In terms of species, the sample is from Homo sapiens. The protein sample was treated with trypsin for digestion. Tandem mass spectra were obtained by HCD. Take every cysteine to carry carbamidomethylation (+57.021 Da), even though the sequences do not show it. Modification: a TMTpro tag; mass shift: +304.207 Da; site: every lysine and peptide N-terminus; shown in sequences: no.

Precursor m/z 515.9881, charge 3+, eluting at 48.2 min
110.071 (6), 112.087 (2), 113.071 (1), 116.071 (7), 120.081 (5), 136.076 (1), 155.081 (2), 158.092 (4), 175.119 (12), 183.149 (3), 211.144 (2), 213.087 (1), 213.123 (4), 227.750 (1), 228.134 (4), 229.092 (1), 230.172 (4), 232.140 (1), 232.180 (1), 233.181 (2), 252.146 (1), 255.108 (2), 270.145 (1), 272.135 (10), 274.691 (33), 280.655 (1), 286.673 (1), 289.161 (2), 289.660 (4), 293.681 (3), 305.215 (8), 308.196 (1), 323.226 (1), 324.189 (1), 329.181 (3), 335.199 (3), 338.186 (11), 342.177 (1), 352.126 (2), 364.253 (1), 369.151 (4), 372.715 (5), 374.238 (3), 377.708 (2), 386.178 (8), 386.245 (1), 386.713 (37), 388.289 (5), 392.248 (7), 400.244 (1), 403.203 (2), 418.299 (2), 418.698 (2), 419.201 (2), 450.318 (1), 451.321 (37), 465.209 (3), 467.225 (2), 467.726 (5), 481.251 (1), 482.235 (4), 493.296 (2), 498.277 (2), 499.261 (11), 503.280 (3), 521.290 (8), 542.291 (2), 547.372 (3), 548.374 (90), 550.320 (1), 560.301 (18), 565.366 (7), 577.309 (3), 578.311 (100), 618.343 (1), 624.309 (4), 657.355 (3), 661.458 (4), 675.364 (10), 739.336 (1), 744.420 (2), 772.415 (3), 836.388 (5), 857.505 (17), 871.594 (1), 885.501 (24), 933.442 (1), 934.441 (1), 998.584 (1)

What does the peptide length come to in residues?
9 residues long.

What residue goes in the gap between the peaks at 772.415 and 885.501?
Observed 113.086, residue mass 113.084, matched to leucine or isoleucine (L/I).

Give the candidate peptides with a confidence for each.
SEGPPLLPK
Match probability: 99%
Competing matches: none in contention

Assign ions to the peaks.
y1 451.321 | y2 548.374 | y2^2 274.691 | y3 661.458 | y5 871.594 | b1 392.248 | b2 521.290 | b3 578.311 | b4 675.364 | b5 772.415 | b6 885.501 | b7 998.584 | b2-18 503.280 | b3-18 560.301 | b4-18 657.355 | a1 364.253 | a2 493.296 | a3 550.320 | a5 744.420 | a6 857.505 | int(GP) 155.081 | int(PL-28) 183.149 | int(PL) 211.144 | int(PPL) 308.196 | cleaved tag 305.215

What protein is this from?
Rab11 family-interacting protein 1 (RAB11FIP1, Q6WKZ4), residues 625 to 633.

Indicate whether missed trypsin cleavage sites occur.
Count: 0.

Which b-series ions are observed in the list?
b1, b2, b3, b4, b5, b6 and b7.

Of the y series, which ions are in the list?
y1, y2, y3 and y5.